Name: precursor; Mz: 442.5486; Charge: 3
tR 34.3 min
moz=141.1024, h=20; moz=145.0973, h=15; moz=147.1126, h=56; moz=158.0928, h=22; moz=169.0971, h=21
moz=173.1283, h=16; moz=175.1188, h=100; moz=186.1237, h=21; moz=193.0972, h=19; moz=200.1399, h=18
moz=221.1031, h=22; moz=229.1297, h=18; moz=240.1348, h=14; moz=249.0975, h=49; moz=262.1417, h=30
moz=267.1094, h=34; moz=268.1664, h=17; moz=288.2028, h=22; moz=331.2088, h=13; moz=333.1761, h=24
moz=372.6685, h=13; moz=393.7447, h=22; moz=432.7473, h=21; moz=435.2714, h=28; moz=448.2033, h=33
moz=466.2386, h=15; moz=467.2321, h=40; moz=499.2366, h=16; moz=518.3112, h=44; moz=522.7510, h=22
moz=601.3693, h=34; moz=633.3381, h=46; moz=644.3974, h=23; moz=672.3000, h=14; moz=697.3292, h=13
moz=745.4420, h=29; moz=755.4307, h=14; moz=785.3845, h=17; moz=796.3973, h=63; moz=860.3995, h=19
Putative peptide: AKEHYDM(ox)FLR [0.99]
Mods: oxidation on M7
Formula: C59H88N16O17S
Monoisotopic mass: 1324.6234 Da
Mass error: +0.4 ppm
Share of listed intensity explained: 43%
Cleavages seen: 8 of 9
Source protein: Protein GrpE (grpE, Q1LPN6)
Residues: 43-52
Organism: Cupriavidus metallidurans
Explained peaks: 175.1188 is y1+; 796.3973 is y6-CH4SO+; 633.3381 is y5-CH4SO+; 518.3112 is y4-CH4SO+; 467.2321 is y7-CH4SO++; 435.2714 is y3+; 288.2028 is y2+; 158.0928 is y1-NH3+; 860.3995 is y6+; 200.1399 is b2+; 499.2366 is y7++; 466.2386 is b4+; 697.3292 is y5+; 372.6685 is b6++

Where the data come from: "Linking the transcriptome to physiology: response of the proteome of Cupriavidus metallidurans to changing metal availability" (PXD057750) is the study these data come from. The origin of the sample is Cupriavidus metallidurans CH34. The sample: medium: Tris-buffered mineral salt medium with sodium gluconate. Digested with trypsin. Instrument: Orbitrap Exploris 480 (fragmentation by HCD).